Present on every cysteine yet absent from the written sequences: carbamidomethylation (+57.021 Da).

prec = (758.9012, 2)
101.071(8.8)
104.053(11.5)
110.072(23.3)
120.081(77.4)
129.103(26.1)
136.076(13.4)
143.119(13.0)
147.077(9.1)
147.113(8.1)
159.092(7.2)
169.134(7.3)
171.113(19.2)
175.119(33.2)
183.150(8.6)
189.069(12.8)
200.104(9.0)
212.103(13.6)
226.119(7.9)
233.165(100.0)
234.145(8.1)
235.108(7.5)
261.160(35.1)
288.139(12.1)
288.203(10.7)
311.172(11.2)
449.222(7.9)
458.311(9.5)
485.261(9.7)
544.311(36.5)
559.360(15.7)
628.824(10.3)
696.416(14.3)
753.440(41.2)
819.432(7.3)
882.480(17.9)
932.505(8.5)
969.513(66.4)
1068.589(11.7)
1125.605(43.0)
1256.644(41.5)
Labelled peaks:
* 175.119 = y1 +R
* 288.203 = y2 +L
* 458.311 = y4 +AV
* 559.360 = y5 +T
* 696.416 = y6 +H
* 753.440 = y7 +G
* 882.480 = y8 +E
* 969.513 = y9 +S
* 485.261 = y9^2
* 1068.589 = y10 +V
* 1125.605 = y11 +G
* 1256.644 = y12 +M
* 628.824 = y12^2
* 261.160 = b2 +FI
* 449.222 = b4 +MG
* 233.165 = a2
* 143.119 = int AV-28
* 171.113 = int AV
* 189.069 = int MG
* 288.139 = int MGV
* 104.053 = imm M
* 110.072 = imm H
* 120.081 = imm F
Ranking: {"FIMGVSEGHTAVLR": "99%"}
PTMs: none
Molecular formula: C67H109N19O19S
Error: +0.7 ppm
Cleavages seen: 11 of 13
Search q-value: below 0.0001
Protein's organism: Neurospora crassa
Neutral mass: 1515.788 Da
Order taken from the database: F1-I2, A11-V12

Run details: organism=Neurospora crassa. Sample conditions: strain: FGSC 2489; genotype: wild type; medium: Vogel's salts, pre-grown on 2% sucrose; treatment: D-galacturonic acid + L-rhamnose; dose: 1 mM each; time: 2 minute. Protease: trypsin. The instrument in this experiment was Q Exactive.